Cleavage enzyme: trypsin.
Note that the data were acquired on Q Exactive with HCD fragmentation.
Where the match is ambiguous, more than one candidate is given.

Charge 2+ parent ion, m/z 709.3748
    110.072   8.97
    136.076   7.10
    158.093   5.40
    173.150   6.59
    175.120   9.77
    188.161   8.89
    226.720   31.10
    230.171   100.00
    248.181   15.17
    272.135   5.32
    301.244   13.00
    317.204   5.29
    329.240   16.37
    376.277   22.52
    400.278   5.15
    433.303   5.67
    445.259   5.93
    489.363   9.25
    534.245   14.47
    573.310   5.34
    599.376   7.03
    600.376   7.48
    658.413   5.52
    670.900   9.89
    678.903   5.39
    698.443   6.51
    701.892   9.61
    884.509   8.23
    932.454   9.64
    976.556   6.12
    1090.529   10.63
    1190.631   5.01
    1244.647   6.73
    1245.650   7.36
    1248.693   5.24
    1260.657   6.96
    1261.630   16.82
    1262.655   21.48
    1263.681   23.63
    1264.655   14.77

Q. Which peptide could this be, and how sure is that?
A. (tmt)-VAQAVADMNNR
ID confidence: strong, 90%

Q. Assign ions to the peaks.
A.
y1-NH3: 158.093
y1: 175.120
cleaved tag: 230.171
y2-NH3: 272.135
a1: 301.244
b1: 329.240
b2: 400.278
y4: 534.245
b4: 599.376
b5: 698.443
b7: 884.509

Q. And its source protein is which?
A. J domain-containing protein (At1g21660, A0A178W8I1), residues 400 to 410; it is shared, with other genes numbering 3.

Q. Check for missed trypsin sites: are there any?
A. No.

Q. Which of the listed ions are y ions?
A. y1 and y4.